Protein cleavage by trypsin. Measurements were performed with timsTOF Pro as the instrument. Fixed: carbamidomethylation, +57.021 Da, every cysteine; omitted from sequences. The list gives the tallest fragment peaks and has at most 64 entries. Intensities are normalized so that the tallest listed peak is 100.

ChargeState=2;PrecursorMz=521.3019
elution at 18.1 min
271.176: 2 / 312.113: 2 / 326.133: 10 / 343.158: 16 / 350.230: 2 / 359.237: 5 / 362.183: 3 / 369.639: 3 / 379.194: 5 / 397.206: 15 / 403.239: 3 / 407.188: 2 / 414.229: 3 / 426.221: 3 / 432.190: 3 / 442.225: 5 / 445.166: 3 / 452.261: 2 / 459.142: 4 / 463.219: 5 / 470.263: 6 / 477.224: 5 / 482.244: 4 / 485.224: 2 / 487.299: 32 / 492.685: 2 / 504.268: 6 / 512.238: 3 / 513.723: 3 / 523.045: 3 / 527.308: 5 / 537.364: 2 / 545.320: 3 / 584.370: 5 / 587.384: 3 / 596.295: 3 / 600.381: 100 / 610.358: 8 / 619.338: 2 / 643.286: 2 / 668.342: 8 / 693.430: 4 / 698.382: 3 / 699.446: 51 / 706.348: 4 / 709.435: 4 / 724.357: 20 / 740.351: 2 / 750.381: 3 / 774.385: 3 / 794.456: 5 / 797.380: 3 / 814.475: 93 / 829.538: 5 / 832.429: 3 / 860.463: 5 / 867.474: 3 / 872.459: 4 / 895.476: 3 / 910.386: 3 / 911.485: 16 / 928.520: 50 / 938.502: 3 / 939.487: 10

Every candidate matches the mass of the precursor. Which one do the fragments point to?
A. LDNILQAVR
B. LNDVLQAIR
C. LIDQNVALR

(B)

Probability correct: 99%
Fragment assignments: 359.237 -> y3, 487.299 -> y4, 600.381 -> y5, 699.446 -> y6, 350.230 -> y6++, 814.475 -> y7, 928.520 -> y8, 343.158 -> b3, 442.225 -> b4, 271.176 -> y2-NH3, 470.263 -> y4-NH3, 911.485 -> y8-NH3, 326.133 -> b3-NH3